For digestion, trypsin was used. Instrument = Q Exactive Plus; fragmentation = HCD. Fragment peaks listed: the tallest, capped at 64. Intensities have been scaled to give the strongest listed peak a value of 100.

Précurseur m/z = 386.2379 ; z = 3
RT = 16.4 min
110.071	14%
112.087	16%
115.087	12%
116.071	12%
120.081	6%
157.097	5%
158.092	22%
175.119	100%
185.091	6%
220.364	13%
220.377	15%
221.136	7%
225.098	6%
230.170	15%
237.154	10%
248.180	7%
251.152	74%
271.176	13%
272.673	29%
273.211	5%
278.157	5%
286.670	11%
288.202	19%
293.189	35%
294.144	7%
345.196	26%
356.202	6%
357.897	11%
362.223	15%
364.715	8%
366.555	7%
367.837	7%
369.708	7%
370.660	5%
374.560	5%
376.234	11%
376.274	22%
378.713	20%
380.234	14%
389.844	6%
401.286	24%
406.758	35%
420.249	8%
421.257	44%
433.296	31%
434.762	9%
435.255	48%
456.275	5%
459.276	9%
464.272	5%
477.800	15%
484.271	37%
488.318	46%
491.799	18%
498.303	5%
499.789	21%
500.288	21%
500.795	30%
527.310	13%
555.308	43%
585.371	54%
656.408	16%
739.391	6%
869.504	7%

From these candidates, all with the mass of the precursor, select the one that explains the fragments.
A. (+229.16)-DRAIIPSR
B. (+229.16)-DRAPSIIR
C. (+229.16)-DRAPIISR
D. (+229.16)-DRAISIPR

B fits best.

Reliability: very strong
Marked peaks:
mz,ion
112.09,imm. R-NH3
157.10,PS-CO internal
158.09,y1-NH3+
175.12,y1+
185.09,PS internal
230.17,intact tag
251.15,b2++
271.18,y2-NH3+
278.16,b3-NH3++
286.67,b3++
288.20,y2+
293.19,y5++
345.20,b1+
369.71,b5-H2O++
378.71,b5++
380.23,prec-H2O+++
401.29,y3+
406.76,y7++
435.26,b6++
484.27,b2-NH3+
488.32,y4+
491.80,b7++
555.31,b3-NH3+
585.37,y5+
656.41,y6+
739.39,b5-NH3+
869.50,b6+